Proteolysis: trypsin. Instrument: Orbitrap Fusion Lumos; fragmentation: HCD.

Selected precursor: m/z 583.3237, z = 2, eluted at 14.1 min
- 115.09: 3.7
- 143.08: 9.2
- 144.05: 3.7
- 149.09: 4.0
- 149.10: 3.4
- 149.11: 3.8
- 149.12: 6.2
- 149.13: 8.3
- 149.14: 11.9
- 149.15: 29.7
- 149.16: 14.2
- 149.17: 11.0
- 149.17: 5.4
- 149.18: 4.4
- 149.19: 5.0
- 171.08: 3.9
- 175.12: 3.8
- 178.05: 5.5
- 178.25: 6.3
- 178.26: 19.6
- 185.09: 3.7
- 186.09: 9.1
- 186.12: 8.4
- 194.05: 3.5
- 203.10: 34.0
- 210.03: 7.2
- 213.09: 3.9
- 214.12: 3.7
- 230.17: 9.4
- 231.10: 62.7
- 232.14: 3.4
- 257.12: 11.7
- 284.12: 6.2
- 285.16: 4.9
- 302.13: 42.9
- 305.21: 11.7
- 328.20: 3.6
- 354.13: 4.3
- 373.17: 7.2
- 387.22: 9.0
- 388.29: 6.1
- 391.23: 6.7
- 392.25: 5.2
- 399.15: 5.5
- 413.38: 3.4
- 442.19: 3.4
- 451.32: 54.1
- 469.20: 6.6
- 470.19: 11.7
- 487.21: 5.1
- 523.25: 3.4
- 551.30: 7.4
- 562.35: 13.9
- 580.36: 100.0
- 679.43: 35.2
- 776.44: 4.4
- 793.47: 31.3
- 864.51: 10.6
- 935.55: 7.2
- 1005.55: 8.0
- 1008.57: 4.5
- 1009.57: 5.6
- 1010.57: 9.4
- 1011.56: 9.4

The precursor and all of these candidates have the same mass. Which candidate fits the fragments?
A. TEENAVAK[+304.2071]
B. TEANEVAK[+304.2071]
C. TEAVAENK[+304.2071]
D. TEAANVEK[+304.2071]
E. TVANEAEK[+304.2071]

D - TEAANVEK[+304.2071]. Matched b and y ions per candidate: 3 for A, 5 for B, 5 for C, 10 for D and 2 for E.

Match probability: 99%
Fragment assignments: {"115.09": "internal-AA-CO", "143.08": "internal-AA", "186.09": "internal-AN", "186.12": "internal-NV-CO", "203.10": "a2", "213.09": "b2-H2O", "214.12": "internal-NV", "231.10": "b2", "257.12": "internal-AAN", "284.12": "b3-H2O", "285.16": "internal-ANV", "302.13": "b3", "305.21": "intact tag", "373.17": "b4", "451.32": "y1", "469.20": "b5-H2O", "470.19": "b5-NH3", "487.21": "b5", "562.35": "y2-H2O", "580.36": "y2", "679.43": "y3", "776.44": "y4-NH3", "793.47": "y4", "864.51": "y5", "935.55": "y6"}